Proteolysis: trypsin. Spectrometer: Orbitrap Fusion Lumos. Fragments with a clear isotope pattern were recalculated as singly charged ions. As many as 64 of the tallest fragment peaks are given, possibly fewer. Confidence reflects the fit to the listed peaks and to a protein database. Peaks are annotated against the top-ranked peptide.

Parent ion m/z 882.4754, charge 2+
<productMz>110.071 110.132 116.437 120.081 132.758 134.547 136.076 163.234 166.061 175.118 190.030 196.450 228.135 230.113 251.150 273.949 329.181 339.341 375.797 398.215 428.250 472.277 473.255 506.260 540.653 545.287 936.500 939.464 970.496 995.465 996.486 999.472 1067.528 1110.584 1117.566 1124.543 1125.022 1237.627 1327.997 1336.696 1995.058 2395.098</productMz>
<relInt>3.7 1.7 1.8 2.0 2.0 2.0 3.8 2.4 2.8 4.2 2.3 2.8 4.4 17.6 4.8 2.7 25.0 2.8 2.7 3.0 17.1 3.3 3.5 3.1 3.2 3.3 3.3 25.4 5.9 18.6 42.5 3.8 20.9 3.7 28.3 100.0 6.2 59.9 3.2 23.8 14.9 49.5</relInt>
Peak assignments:
imm(F) 120.081
imm(Y) 136.076
y1 175.118
QV internal 228.135
b2 230.113
b3 329.181
b4 428.250
y9 939.464
y10 996.486
y11 1067.528
y12 1124.543
y13 1237.627
y14 1336.696
Sequences that fit:
#1 TQVVVLGAGPAGYSAAFR, 99%
Formula: C80H126N22O23
Calculated monoisotopic mass: 1762.9366 Da
Bonds covered: 9 of 17
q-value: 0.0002
Observed mass: 1762.936 Da